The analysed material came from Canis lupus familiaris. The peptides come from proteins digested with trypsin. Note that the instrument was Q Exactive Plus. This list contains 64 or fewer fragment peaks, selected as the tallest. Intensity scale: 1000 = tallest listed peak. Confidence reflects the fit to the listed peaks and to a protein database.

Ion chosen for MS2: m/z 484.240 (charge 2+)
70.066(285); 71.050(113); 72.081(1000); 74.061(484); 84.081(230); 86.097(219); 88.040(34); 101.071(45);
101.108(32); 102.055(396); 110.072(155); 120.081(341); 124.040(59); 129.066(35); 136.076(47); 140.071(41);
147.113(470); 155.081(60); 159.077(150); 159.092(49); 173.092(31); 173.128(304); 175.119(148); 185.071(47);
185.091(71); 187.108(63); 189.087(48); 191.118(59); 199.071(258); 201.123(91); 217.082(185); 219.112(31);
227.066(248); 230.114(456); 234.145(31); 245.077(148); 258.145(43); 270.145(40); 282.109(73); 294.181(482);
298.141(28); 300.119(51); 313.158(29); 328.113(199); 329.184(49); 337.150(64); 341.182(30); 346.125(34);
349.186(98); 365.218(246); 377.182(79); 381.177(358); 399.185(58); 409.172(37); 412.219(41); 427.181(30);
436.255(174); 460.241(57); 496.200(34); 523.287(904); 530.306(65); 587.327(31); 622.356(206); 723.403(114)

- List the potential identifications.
  - EDTVSAAFK (firm)

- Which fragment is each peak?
  * 72.081 = imm V
* 523.287 = y5+
* 74.061 = imm T
* 294.181 = y2+
* 147.113 = y1+
* 230.114 = SAA internal
* 102.055 = a1+
* 120.081 = imm F
* 173.128 = TV-CO internal
* 227.066 = b2-H2O+
* 365.218 = y3+
* 84.081 = imm K-NH3
* 622.356 = y6+
* 328.113 = b3-H2O+
* 217.082 = a2+
* 436.255 = y4+
* 159.077 = SA internal
* 245.077 = b2+
* 723.403 = y7+
* 201.123 = TV internal
* 377.182 = SAAF internal
* 187.108 = VS internal
* 191.118 = AF-CO internal
* 329.184 = VSAA internal
* 258.145 = VSA internal
* 346.125 = b3+
* 88.040 = imm D
* 101.108 = imm K
* 219.112 = AF internal
* 427.181 = b4-H2O+

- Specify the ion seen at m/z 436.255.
  At m/z 436.255 the ion is y4+, which denotes the last 4 residues (AAFK), charge 1+.

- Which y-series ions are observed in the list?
  y1, y2, y3, y4, y5, y6 and y7.

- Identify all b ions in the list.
  b2 and b3.

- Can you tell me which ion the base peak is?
  The peak at m/z 72.081 is assigned to imm V, which represents the immonium ion of valine.